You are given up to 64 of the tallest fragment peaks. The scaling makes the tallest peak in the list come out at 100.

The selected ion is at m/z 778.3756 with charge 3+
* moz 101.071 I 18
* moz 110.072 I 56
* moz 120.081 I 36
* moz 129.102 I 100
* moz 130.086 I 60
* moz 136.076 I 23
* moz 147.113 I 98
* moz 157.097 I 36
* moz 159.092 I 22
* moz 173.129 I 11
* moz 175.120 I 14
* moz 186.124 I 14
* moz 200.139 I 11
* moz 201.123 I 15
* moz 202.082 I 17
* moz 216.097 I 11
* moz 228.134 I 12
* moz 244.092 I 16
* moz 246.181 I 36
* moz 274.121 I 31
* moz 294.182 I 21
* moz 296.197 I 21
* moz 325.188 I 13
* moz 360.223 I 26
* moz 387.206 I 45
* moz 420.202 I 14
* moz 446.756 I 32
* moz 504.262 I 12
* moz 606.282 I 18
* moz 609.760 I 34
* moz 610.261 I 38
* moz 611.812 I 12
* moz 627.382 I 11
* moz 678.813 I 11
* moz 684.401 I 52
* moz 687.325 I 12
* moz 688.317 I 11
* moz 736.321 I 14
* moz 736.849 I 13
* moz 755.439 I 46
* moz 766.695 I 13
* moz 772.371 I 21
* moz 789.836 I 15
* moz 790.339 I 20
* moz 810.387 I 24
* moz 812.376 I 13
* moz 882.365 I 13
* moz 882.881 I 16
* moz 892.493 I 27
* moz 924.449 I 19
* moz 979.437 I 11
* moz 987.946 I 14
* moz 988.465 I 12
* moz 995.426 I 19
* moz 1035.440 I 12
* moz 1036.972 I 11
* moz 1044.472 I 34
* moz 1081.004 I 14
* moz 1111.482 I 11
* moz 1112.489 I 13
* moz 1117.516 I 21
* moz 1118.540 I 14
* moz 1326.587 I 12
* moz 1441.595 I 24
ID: VGSNENIFVESQDHAGGPLNVK with a sodium ion in place of a proton (+21.982 Da) (unlocalised)
Estimated probability: 90%
Could also be: nothing close
Identified fragments:
m/z 147.11: y1
m/z 246.18: y2
m/z 360.22: y3
m/z 627.38: y6
m/z 684.40: y7
m/z 755.44: y8
m/z 892.49: y9
m/z 446.76: y9++
m/z 504.26: y10++
m/z 611.81: y12++
m/z 687.33: y13++
m/z 736.85: y14++
m/z 810.39: y15++
m/z 988.47: y18++
m/z 1117.52: y21++
m/z 157.10: b2
m/z 1111.48: b10
m/z 1326.59: b12
m/z 1441.60: b13
m/z 789.84: b14++
m/z 1044.47: b20++
m/z 130.09: y1-NH3
m/z 1118.54: y11-NH3
m/z 678.81: y13-NH3++
m/z 1036.97: y19-NH3++
m/z 129.10: a2
m/z 772.37: precursor-H2O+++
m/z 200.14: internal NI-CO
m/z 202.08: internal SN
m/z 216.10: internal SQ
m/z 228.13: internal NI
m/z 244.09: internal NE
m/z 325.19: internal PLN
m/z 101.07: Q immonium
m/z 110.07: H immonium
m/z 120.08: F immonium
m/z 790.34: b14++ isotope
m/z 1112.49: b10 isotope

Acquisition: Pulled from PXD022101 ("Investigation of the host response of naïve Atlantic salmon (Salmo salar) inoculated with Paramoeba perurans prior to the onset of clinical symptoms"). Species sampled: Salmo salar. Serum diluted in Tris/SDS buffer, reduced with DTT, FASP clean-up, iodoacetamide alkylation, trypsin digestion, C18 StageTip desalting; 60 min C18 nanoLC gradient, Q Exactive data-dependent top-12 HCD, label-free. Protein digestion was performed with trypsin. Which instrument and fragmentation? Q Exactive and HCD.